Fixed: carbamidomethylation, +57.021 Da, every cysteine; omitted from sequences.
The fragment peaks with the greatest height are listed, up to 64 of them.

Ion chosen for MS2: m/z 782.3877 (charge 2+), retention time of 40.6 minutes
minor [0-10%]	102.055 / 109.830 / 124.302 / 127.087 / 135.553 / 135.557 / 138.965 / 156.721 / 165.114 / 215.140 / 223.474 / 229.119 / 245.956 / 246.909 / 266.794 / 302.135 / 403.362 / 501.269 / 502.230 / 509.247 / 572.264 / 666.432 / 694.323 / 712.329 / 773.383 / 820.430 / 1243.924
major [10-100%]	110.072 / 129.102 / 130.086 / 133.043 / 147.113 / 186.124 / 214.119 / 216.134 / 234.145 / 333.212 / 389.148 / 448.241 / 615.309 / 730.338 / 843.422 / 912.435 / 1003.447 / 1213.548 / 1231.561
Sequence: EIRTDDLCLDVSK (confidence 0.99)
Chemical formula: C64H110N18O25S
Theoretical neutral mass: 1562.7610 Da
Explained intensity: 78%
Bonds covered: 8 of 12
Observed mass: 1562.761 Da
What each peak is: a1+ (102.055) | y1-H2O+ (129.102) | y1-NH3+ (130.086) | imm(C(cam)) (133.043) | y1+ (147.113) | a2+ (215.140) | y2-H2O+ (216.134) | int(DL) (229.119) | y2+ (234.145) | int(DVS) (302.135) | y3+ (333.212) | int(DLC) (389.148) | y4+ (448.241) | b8++ (502.230) | b5+ (615.309) | b6-H2O+ (712.329) | b6+ (730.338) | precursor-H2O++ (773.383) | b7+ (843.422) | b8+ (1003.447) | b10-H2O+ (1213.548) | b10+ (1231.561)

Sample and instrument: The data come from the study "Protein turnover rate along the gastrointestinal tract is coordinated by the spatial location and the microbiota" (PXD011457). Taxonomy: Mus musculus. Experimental condition: fraction: SAX fraction pH 3. The peptides result from digestion with trypsin. How were the ions fragmented? By HCD.